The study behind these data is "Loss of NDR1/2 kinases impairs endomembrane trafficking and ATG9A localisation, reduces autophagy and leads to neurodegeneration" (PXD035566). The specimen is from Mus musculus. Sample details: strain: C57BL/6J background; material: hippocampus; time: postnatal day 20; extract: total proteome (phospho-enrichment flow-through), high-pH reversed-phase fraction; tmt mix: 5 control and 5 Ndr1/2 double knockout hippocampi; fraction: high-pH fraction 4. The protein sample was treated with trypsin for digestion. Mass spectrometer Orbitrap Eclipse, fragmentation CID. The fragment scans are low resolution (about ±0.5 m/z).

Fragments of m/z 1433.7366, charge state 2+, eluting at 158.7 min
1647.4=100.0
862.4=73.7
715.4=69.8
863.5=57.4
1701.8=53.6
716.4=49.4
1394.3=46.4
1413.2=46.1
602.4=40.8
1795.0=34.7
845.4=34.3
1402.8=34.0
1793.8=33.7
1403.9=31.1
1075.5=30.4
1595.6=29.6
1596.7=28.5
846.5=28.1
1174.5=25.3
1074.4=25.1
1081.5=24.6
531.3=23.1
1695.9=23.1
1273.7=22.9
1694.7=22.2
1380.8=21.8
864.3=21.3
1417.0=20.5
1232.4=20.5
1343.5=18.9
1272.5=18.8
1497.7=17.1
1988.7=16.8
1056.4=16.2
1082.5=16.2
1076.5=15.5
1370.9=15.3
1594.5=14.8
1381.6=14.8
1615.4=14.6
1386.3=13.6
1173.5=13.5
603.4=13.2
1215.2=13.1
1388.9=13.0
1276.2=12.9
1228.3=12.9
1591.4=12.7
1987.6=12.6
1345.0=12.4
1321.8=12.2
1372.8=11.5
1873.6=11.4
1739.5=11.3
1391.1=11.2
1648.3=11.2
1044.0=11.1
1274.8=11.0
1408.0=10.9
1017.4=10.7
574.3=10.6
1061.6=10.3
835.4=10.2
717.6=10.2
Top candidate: [TMT6plex]-DVSALFPDVVNC[Carbamidomethyl]MQTDNLELK[TMT6plex]
Estimated probability: 0.99
PTMs: a TMT 6/10/11-plex tag on the N-terminus, carbamidomethylation on C12 and a TMT 6/10/11-plex tag on K21; Chemical formula: C119[13C]8H206N28[15N]2O40S2; Calculated mass: 2865.4658 Da; Backbone bonds with an ion: 8 of 20; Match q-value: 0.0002
Annotation: [(531.3, "b3"), (574.3, "a4"), (602.4, "b4"), (603.4, "b4+i"), (715.4, "b5"), (845.4, "y5"), (862.4, "b6"), (1061.6, "y7"), (1074.4, "b8"), (1173.5, "b9")]